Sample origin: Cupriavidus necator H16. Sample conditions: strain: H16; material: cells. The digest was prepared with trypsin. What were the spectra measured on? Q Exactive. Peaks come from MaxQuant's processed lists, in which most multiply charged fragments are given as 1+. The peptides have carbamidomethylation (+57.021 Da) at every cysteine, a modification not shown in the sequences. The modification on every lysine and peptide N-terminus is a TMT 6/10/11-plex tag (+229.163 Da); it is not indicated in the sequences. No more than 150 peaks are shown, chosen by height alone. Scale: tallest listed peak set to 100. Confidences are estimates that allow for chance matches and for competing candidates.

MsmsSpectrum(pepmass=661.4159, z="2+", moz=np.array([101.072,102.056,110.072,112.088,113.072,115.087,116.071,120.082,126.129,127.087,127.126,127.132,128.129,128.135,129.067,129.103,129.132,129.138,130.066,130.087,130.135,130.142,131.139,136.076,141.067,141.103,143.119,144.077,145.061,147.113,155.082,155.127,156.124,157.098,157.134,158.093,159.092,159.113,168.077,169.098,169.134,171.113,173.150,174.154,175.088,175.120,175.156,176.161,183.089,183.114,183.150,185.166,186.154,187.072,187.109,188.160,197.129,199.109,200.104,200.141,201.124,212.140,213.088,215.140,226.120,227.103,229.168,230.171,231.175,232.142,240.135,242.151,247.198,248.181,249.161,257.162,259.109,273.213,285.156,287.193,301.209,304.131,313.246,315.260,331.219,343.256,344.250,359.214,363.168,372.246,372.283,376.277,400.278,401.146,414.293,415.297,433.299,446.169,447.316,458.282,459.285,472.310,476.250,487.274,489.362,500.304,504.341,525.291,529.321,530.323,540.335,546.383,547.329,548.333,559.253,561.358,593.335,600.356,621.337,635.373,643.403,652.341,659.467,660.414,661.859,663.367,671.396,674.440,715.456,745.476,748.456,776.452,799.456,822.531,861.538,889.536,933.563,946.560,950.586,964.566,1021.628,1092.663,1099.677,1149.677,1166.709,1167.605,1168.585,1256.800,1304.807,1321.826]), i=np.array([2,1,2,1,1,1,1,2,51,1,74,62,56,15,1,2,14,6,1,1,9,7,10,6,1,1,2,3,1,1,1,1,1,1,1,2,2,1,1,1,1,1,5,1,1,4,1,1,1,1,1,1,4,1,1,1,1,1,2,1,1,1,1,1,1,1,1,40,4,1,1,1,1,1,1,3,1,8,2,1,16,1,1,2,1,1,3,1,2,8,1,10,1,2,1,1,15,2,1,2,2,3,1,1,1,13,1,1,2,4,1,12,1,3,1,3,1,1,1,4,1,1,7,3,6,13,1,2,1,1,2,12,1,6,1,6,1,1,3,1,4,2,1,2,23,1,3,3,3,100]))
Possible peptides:
1) AAQYIIGK, 99%
PTMs: only the fixed ones | Elemental formula: C56[13C]8H106N12[15N]2O15 | Calculated mass: 1320.8171 Da | Matched intensity: 78% | Bond coverage: 7 of 7 | Precursor neutral mass: 1320.817 Da | Peptide ends: one end was not made by the enzyme | Order taken from the database: none
Peak identities: 376.28 (y1), 433.30 (y2), 546.38 (y3), 659.47 (y4), 822.53 (y5), 950.59 (y6), 1021.63 (y7), 301.21 (b1), 372.25 (b2), 500.30 (b3), 663.37 (b4), 776.45 (b5), 889.54 (b6), 946.56 (b7), 933.56 (y6-NH3), 273.21 (a1), 344.25 (a2), 472.31 (a3), 635.37 (a4), 748.46 (a5), 861.54 (a6), 1321.83 (p), 363.17 (int AQY), 476.25 (int AQYI), 101.07 (Q immonium), 136.08 (Y immonium), 230.17 (cleaved tag), 126.13 (reporter), 127.13 (reporter), 127.13 (reporter), 128.13 (reporter), 128.14 (reporter), 129.13 (reporter), 129.14 (reporter), 130.14 (reporter), 130.14 (reporter), 131.14 (reporter), 231.18 (cleaved tag 13C)